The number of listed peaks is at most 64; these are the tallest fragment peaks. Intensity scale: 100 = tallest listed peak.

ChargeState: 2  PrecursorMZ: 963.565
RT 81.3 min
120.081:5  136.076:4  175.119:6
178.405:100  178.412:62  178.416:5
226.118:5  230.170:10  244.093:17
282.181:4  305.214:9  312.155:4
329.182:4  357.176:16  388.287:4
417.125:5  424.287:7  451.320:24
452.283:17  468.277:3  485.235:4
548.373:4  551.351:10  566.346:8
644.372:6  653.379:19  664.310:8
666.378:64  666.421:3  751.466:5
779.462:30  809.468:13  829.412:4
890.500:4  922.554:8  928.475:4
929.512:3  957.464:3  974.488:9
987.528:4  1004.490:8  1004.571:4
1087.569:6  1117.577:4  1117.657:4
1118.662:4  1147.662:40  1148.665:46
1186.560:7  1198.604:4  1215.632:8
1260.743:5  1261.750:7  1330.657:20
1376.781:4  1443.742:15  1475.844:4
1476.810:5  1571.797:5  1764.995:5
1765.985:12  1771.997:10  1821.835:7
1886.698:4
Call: [TMTpro]-FVDIPQLGVSDK[TMTpro] (99%)
Elemental formula: C76[13C]14H146N16[15N]4O25 | Theoretical neutral mass: 1925.1119 Da | Matched intensity: 43% | Bond coverage: 9 of 11 | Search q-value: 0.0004 | Protein's organism: Homo sapiens
Annotated peaks: y1 451.32; y2 566.35; y3 653.38; y5 809.47; y6 922.55; y8 1147.66; y9 1260.74; b1 452.28; b2 551.35; b3 666.38; b4 779.46; b6 1004.57; b7 1117.66; a1 424.29; a4 751.47; immonium F 120.08; cleaved tag 305.21; b7+i 1118.66; y8+i 1148.67; y9+i 1261.75

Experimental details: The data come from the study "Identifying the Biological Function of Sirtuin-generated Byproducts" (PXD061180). Source organism: Homo sapiens. Sample details: strain: HCT116; material: cell lysate; extract: soluble fraction after 48-58 °C heat gradient; multiplexed treatments: water control, O-acetyl-ADP-ribose, ADP-ribose, nicotinamide, NAD, AMP (1 mM each). The enzyme used for digestion was trypsin. The mass spectrometer used was Orbitrap Fusion Lumos, with HCD as the fragmentation method.